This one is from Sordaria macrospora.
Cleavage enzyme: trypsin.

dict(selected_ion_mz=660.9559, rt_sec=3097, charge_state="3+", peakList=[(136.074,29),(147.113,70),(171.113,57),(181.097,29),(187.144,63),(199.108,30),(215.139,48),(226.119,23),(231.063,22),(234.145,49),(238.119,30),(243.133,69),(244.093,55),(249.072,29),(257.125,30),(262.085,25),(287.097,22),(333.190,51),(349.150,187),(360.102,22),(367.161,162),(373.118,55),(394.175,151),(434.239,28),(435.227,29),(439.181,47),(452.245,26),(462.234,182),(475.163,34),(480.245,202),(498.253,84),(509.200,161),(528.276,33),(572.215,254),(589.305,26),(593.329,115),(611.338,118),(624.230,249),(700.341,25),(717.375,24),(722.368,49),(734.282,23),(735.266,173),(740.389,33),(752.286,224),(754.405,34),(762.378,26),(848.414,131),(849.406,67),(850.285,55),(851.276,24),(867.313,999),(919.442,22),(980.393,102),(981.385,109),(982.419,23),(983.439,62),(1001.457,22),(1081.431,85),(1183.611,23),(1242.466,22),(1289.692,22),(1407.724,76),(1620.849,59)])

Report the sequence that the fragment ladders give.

The precursor ion (m/z 660.9559, charge 3+) has a neutral mass of 1979.846 Da.

y series read C-terminus first; origin at water plus a proton (19.018):
y1 147.113: +128.095 = K
y2 234.145: +87.032 = S
y3 394.175: +160.030 = C(+57.02)
y4 509.200: +115.025 = D
y5 624.230: +115.030 = D
y6 752.286: +128.056 = Q
y7 867.313: +115.027 = D
y8 980.393: +113.080 = L/I
y9 1081.431: +101.038 = T
Delta (MH+ - last y): 899.42 = unidentified residues

b ladder (N-terminus first), start = proton (1.007):
b ion 498.253: +497.246 = unidentified residues
b ion 611.338: +113.085 = L/I
b ion 740.389: +129.051 = E
b ion 1001.457: +261.068 = possibly C(+57.02) + T, or M(+15.99) + N

Joining the ladders at b 740.389 and y 1081.431: 160.04 = C(+57.02)

Result: [gap 497.246]LEC(cam)TLDQDDC(cam)SK, incomplete where a mass is shown. Mass does not tell L from I, so L stands for either.

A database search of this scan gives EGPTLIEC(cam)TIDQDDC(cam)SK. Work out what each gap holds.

497.246 Da is EGPTL, whose residues add up to 497.249.
Peptide mass: 1979.845 Da (calculated).

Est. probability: 0.99
Peak assignments: 147.113 (y1) | 234.145 (y2) | 394.175 (y3) | 509.200 (y4) | 624.230 (y5) | 752.286 (y6) | 867.313 (y7) | 980.393 (y8) | 1081.431 (y9) | 498.253 (b5) | 611.338 (b6) | 740.389 (b7) | 1001.457 (b9) | 734.282 (y6-H2O) | 735.266 (y6-NH3) | 850.285 (y7-NH3) | 367.161 (b4-H2O) | 480.245 (b5-H2O) | 593.329 (b6-H2O) | 722.368 (b7-H2O) | 983.439 (b9-H2O) | 171.113 (int(PT-CO)) | 181.097 (int(PT-H2O)) | 187.144 (int(TL-CO)) | 199.108 (int(PT)) | 215.139 (int(TL)) | 231.063 (int(DD)) | 243.133 (int(IE)) | 244.093 (int(DQ)) | 262.085 (int(C(cam)T))
Looks chimeric with: NGDKIYAIAVHPGAVNTAMQQQWK (4+, m/z 660.84): 287.097 (b3) | 333.190 (y2) | 528.276 (b5) | 589.305 (y4) | 762.378 (b7) | 919.442 (y7) | 1620.849 (b16)